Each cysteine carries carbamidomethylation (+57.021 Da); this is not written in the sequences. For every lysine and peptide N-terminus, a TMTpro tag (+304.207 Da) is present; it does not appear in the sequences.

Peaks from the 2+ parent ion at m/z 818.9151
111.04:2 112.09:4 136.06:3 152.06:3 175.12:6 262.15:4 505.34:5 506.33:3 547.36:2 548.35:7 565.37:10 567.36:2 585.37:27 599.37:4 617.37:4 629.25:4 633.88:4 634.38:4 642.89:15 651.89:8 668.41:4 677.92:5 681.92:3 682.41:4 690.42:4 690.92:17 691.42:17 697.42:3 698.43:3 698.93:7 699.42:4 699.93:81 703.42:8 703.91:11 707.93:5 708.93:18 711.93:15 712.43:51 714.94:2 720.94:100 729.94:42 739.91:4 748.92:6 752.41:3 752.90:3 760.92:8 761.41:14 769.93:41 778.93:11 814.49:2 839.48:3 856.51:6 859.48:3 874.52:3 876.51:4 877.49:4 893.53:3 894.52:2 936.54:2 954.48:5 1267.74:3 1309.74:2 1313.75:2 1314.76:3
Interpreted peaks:
R-NH3 immonium 112.09
y1 175.12
y2 262.15
b2 548.35
y5-H2O 567.36
y5 585.37
b3-H3PO4 617.37
y6-H3PO4 668.41
precursor-H3PO4 2+ 769.93
b5-H3PO4 954.48
Ranked matches:
1. SRS[+79.9663]RT[+79.9663]PLISR	0.80
2. S[+79.9663]RSRT[+79.9663]PLISR	0.20
These differ only in where the modification sits.
Source protein: Serine/arginine repetitive matrix protein 2 (SRRM2, Q9UQ35)
Location: 1876-1885
Observed mass: 1635.816 Da

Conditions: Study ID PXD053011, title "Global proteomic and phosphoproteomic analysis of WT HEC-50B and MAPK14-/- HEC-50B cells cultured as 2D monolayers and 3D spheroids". The sample was prepared from Homo sapiens. CSK lysis, reduction/alkylation, LysC/trypsin digestion, TMTpro 16plex labelling, pooling, high pH reversed-phase fractionation, Fe-NTA phosphopeptide enrichment; nanoLC on Aurora C18, 100 min gradient, Orbitrap Exploris 480 turboTMTpro, HCD. The sample: strain: HEC-50B; material: cells; time: 12 days culture; extract: phosphopeptides (Fe-NTA enrichment); mixed conditions: wild type and MAPK14 knockout, 2D monolayer and 3D spheroid; fraction: 2. The peptides come from proteins digested with trypsin. Data were collected with HCD fragmentation on Orbitrap Exploris 480.